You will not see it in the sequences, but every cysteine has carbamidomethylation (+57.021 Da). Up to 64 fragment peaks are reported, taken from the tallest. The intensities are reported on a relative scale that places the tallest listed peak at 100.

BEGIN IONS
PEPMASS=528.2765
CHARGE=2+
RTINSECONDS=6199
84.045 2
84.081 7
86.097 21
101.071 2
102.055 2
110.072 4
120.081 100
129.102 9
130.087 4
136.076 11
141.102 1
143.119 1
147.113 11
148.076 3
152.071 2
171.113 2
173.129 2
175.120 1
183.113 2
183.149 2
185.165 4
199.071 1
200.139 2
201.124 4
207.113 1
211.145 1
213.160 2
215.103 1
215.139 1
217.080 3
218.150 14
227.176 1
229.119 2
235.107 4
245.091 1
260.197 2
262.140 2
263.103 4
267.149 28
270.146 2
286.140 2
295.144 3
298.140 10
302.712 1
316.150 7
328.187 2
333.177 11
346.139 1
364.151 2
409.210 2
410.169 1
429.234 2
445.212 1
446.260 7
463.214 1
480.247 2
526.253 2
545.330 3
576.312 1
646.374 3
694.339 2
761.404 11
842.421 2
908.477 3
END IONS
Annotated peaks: {"y1 +K": 147.113, "y2 +A": 218.150, "y3 +D": 333.177, "y4 +I": 446.260, "y5 +V": 545.330, "y6 +T": 646.374, "y7 +D": 761.404, "y8 +F": 908.477, "b2 +FF": 295.144, "b3 +D": 410.169, "y1-H2O": 129.102, "y1-NH3": 130.087, "y2-H2O": 200.139, "y2-NH3": 201.124, "y3-NH3": 316.150, "y4-NH3": 429.234, "a2": 267.149, "internal VI-CO": 185.165, "internal DT-H2O": 199.071, "internal VI": 213.160, "internal DT": 217.080, "internal ID": 229.119, "internal FD-CO": 235.107, "internal FD": 263.103, "internal VID": 328.187, "internal FDT-H2O": 346.139, "internal FDT": 364.151, "immonium K-NH3": 84.081, "immonium L/I": 86.097, "immonium F": 120.081}
First choice: FFDTVIDAK (0.99)
Molecular formula: C50H74N10O15
Calculated mass: 1054.5335 Da
Explained intensity: 78%
Bond coverage: 8 of 8
From protein: Carboxypeptidase (ctsa-4.2, O76725)
Order not fixed by the main ion series: none

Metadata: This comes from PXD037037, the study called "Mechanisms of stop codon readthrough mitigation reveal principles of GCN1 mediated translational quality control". Organisms in this study: Caenorhabditis elegans and Homo sapiens. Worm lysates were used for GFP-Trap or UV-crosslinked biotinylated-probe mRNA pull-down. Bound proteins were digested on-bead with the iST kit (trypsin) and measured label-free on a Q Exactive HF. Proteolysis: trypsin. The instrument was Q Exactive HF, and the fragmentation method was HCD.